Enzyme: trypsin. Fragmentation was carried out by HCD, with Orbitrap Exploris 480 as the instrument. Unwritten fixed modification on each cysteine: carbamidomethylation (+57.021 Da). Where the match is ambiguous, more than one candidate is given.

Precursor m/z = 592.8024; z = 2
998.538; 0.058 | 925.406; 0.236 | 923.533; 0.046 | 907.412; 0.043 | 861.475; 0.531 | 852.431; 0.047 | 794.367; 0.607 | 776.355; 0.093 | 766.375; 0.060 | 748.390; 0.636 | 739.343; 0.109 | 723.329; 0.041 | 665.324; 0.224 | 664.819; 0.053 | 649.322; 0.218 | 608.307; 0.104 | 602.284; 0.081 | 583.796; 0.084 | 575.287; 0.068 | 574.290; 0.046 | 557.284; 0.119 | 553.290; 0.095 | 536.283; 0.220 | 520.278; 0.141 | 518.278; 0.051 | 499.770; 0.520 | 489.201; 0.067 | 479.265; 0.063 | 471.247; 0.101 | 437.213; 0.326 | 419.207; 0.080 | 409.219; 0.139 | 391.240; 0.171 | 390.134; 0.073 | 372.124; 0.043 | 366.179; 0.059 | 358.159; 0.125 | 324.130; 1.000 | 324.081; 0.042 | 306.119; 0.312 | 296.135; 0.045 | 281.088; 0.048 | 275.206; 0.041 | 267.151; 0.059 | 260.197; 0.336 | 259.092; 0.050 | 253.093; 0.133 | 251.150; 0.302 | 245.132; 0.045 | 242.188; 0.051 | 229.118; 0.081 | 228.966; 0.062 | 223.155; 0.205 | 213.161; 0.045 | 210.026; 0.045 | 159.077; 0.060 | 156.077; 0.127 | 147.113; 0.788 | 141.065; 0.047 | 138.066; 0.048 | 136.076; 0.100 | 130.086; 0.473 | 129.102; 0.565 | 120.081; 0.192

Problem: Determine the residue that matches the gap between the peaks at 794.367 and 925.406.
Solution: The residue mass of methionine (M) is 131.040, which matches the gap of 131.039.

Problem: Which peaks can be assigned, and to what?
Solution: b3 at 324.13, y1 at 147.11, y6 at 748.39, b7 at 794.37, y1-H2O at 129.10, y7 at 861.48, y8 2+ at 499.77, y1-NH3 at 130.09, y2 at 260.20, b4 at 437.21, b3-H2O at 306.12, int HL at 251.15, b8 at 925.41, b6 at 665.32, b5 at 536.28, y5 at 649.32, int HL-CO at 223.16, y3 at 391.24, y4 at 520.28, a4 at 409.22, int DH at 253.09, int VEE at 358.16, y9 2+ at 557.28, int LVEE at 471.25, b7-H2O at 776.36, p-H2O 2+ at 583.80, int VE at 229.12, b4-H2O at 419.21, int EEM at 390.13, int VEEM at 489.20, int HLVE at 479.27, a7 at 766.38, a2 at 159.08, int DHL at 366.18, y8 at 998.54, y2-H2O at 242.19, int EE at 259.09, a3 at 296.14, int ML at 245.13, int LV at 213.16, int EEM-H2O at 372.12

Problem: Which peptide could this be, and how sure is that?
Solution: ADHLVEEMLK, probability 99%